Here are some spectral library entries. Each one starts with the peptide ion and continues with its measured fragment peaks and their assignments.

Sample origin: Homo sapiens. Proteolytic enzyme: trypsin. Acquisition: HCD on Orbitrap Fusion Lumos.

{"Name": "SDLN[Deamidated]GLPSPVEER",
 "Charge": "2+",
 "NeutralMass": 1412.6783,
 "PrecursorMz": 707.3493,
 "mass_to_charge": [157.061, 175.072, 175.120, 185.093, 201.124, 203.067, 229.119, 241.119, 258.146, 271.130, 286.141, 298.141, 303.168, 304.163, 315.168, 316.152, 339.095, 353.220, 355.163, 357.106, 371.231, 373.174, 375.117, 384.215, 399.226, 407.211, 424.185, 433.207, 442.195, 452.180, 460.206, 470.191, 488.201, 537.270, 555.280, 556.267, 573.291, 583.275, 601.286, 606.320, 629.329, 716.361, 795.403, 796.393, 813.415, 926.499, 983.520, 1081.526, 1098.547],
 "ab": [1, 2, 3, 1, 1, 5, 1, 1, 2, 3, 6, 1, 1, 4, 1, 4, 1, 3, 2, 1, 3, 1, 1, 3, 1, 5, 2, 2, 1, 3, 1, 5, 7, 1, 3, 2, 5, 3, 6, 1, 8, 4, 3, 2, 100, 7, 7, 1, 20],
 "assignment": ["", "a2", "y1", "int PS", "int DL-CO", "b2", "int DL", "", "", "", "int LN[Deamidated]G", "b3-H2O", "", "y2", "", "b3", "", "", "", "", "", "", "", "", "int LN[Deamidated]GL", "y7²⁺", "", "y3", "", "", "a5", "b5-H2O", "b5", "", "", "", "a6", "b6-H2O", "b6", "y11²⁺", "y5", "y6", "y7-H2O", "y7-NH3", "y7", "y8", "y9", "y10-NH3", "y10"]}
Estimated probability: 99%

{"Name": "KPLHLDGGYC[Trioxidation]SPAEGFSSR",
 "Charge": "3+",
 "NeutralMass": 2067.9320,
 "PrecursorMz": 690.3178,
 "mass_to_charge": [120.081, 129.102, 136.076, 141.102, 157.061, 166.086, 169.097, 175.119, 178.208, 185.092, 226.156, 251.151, 262.152, 272.172, 298.140, 321.229, 339.240, 348.204, 349.184, 409.731, 425.708, 468.261, 468.756, 476.300, 477.265, 491.263, 494.729, 496.253, 512.272, 512.783, 525.774, 533.791, 535.280, 546.779, 553.275, 560.285, 569.291, 576.316, 589.385, 596.279, 656.993, 664.307, 682.319, 704.412, 753.356, 818.456, 832.398, 850.409, 922.446, 937.441, 981.519, 988.452, 1019.440, 1024.557, 1025.565, 1039.557, 1050.540, 1117.414, 1118.508, 1119.555, 1137.576, 1201.536, 1219.544, 1955.490],
 "ab": [4, 9, 23, 6, 3, 4, 8, 5, 3, 2, 3, 3, 4, 2, 6, 2, 3, 3, 9, 6, 25, 2, 3, 5, 18, 22, 5, 7, 2, 9, 9, 2, 2, 2, 45, 8, 7, 3, 5, 3, 2, 5, 37, 6, 34, 12, 4, 100, 3, 25, 12, 6, 3, 2, 2, 2, 4, 5, 2, 3, 3, 3, 10, 2],
 "assignment": ["imm F", "", "imm Y", "int PA-CO", "", "", "int PA", "y1", "", "int SP", "b2", "int LH", "y2", "", "int PAE", "b3-H2O", "b3", "int PLH", "y3", "b8²⁺", "y8²⁺", "", "", "b4", "", "b9²⁺", "", "y4", "", "", "", "", "", "", "y5", "", "", "int PLHLD", "b5", "", "", "y6-H2O", "y6", "b6", "y7", "b8", "y8-H2O", "y8", "", "y9", "b9", "", "", "", "", "", "", "", "", "", "", "b11-H2O", "b11", ""]}
Estimated probability: 90%